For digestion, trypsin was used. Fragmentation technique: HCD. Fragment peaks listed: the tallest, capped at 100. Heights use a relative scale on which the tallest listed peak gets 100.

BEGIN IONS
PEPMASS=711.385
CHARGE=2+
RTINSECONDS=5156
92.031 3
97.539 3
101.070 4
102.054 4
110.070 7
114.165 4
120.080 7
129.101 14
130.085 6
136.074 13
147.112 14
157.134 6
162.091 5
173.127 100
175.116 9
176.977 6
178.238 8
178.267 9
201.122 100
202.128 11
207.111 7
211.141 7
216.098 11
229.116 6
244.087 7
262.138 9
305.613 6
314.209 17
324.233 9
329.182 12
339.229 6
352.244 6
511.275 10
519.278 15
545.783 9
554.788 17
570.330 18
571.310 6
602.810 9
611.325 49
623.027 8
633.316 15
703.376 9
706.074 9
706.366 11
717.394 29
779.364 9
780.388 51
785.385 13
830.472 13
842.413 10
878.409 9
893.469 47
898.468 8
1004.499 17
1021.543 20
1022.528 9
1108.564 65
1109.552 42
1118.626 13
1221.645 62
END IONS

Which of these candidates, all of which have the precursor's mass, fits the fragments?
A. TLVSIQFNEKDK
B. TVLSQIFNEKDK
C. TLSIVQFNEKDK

B, which is TVLSQIFNEKDK.

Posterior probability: 99%
Fragment ions: 101.070 = imm(Q), 102.054 = imm(E), 120.080 = imm(F), 129.101 = y1-H2O, 130.085 = y1-NH3, 147.112 = y1, 173.127 = a2, 201.122 = b2, 216.098 = int. SQ, 262.138 = y2, 314.209 = b3, 329.182 = int. LSQ, 511.275 = y8++, 519.278 = y4, 545.783 = y9-H2O++, 554.788 = y9++, 602.810 = y10-NH3++, 611.325 = y10++, 633.316 = y5, 780.388 = y6, 893.469 = y7, 1004.499 = y8-NH3, 1021.543 = y8, 1108.564 = y9, 1221.645 = y10